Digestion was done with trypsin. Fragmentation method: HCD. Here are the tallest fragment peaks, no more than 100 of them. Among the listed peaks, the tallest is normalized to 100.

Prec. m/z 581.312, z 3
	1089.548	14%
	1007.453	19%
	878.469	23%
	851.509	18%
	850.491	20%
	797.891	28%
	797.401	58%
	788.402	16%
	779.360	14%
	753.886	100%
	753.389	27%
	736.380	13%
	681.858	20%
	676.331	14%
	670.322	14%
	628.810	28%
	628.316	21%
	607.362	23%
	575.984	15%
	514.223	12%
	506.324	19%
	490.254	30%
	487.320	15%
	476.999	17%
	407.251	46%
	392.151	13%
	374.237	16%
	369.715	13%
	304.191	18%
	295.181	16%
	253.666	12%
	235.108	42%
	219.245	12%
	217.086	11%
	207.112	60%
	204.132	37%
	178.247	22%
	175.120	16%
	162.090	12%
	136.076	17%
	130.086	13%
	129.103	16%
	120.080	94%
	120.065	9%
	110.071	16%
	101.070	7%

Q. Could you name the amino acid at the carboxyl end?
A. K (lysine).

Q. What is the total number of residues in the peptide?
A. 15 residues in total.

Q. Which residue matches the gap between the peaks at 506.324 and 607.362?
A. The step is 101.038; threonine (T) has residue mass 101.048 and matches it.

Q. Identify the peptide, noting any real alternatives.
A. RIHVTQEDFELAVGK [99%]

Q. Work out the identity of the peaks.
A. 101.070 is immonium Q; 110.071 is immonium H; 120.080 is immonium F; 129.103 is y1-H2O; 130.086 is y1-NH3; 204.132 is y2; 253.666 is b4^2; 295.181 is b5-H2O^2; 304.191 is b5^2; 374.237 is y4; 407.251 is b3; 487.320 is y5; 490.254 is b8^2; 506.324 is b4; 607.362 is b5; 628.316 is b10^2; 676.331 is b11-NH3^2; 878.469 is y8

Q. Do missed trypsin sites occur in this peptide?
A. Yes: after R1 (1 in all).

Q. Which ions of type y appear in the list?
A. y2, y4, y5 and y8.